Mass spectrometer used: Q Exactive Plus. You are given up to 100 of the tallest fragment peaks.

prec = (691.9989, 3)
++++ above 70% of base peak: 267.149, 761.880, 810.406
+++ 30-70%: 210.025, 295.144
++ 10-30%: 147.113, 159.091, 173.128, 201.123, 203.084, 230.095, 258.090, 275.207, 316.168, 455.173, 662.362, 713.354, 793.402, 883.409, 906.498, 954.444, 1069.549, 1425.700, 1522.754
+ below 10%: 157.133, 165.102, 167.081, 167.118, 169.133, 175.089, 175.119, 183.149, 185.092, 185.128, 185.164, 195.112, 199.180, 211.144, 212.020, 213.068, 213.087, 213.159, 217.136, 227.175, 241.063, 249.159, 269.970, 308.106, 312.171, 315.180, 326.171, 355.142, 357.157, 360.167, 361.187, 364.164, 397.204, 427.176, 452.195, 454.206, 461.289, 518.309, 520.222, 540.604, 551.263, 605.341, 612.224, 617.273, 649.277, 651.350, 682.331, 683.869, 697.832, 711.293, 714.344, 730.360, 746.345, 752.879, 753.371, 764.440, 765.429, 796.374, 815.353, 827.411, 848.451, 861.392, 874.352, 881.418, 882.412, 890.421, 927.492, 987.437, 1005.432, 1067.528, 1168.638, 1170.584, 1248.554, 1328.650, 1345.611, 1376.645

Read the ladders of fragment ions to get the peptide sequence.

Precursor: m/z 691.9989; charge: 3+; neutral mass: 2072.975 Da.

y ions in order from the C-terminus, measured from water plus a proton (19.018):
y1 147.113: +128.095 = K
y2 275.207: +128.094 = K
y3 461.289: +186.082 = W
y4 518.309: +57.020 = G
y5 605.341: +87.032 = S
y6 662.362: +57.021 = G
y7 793.402: +131.040 = M
y9 1069.549: +276.147 = a gap that fits L/I + Y (order open)
y11 1328.650: +259.101 = a gap that fits C(+57.02) + V, or M + Q (order open)
y12 1425.700: +97.050 = P
y13 1522.754: +97.054 = P
How far from the last y ion to MH+? 551.23 = a gap, not read here

b ladder as read from the N-terminus, with a proton (1.007) as the base:
b2 295.144: +294.137 = a mass that would fit F + F
b3 455.173: +160.029 = C(+57.02)
b5 649.277: +194.104 = a mass that would fit P + P
b ion 1005.432: +356.155 = a gap, not read here

Between the cleavages of b 455.173 and y 1522.754, by the precursor mass: 97.06 = P

Sequence with mass gaps: (294.137 Da)C[Carbamidomethyl]PPP(259.101 Da)(276.147 Da)MGSGWKK.

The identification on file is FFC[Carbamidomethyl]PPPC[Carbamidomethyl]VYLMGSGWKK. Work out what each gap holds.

294.137: FF, 294.137 by calculation
259.101: C[Carbamidomethyl]V, 259.099 by calculation
276.147: YL, 276.147 by calculation
The whole peptide comes to 2072.967 Da, against 2072.975 measured.

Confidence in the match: 0.99
Annotated peaks: 147.11 y1; 275.21 y2; 461.29 y3; 518.31 y4; 605.34 y5; 662.36 y6; 793.40 y7; 397.20 y7++; 1069.55 y9; 1328.65 y11; 1425.70 y12; 713.35 y12++; 1522.75 y13; 761.88 y13++; 810.41 y14++; 540.60 y14+++; 890.42 y15++; 295.14 b2; 455.17 b3; 649.28 b5; 1005.43 b8; 752.88 y13-H2O++; 753.37 y13-NH3++; 881.42 y15-H2O++; 267.15 a2; 427.18 a3; 167.12 int PP-CO; 195.11 int PP; 230.10 int C[Carbamidomethyl]P-CO; 258.09 int C[Carbamidomethyl]P; 308.11 int FC[Carbamidomethyl]; 315.18 int WK; 355.14 int C[Carbamidomethyl]PP; 357.16 int PC[Carbamidomethyl]V; 452.20 int C[Carbamidomethyl]PPP; 454.21 int PPC[Carbamidomethyl]V; 520.22 int PC[Carbamidomethyl]VY; 551.26 int PPPC[Carbamidomethyl]V; 617.27 int PPC[Carbamidomethyl]VY; 730.36 int PPC[Carbamidomethyl]VYL; 159.09 Imm-W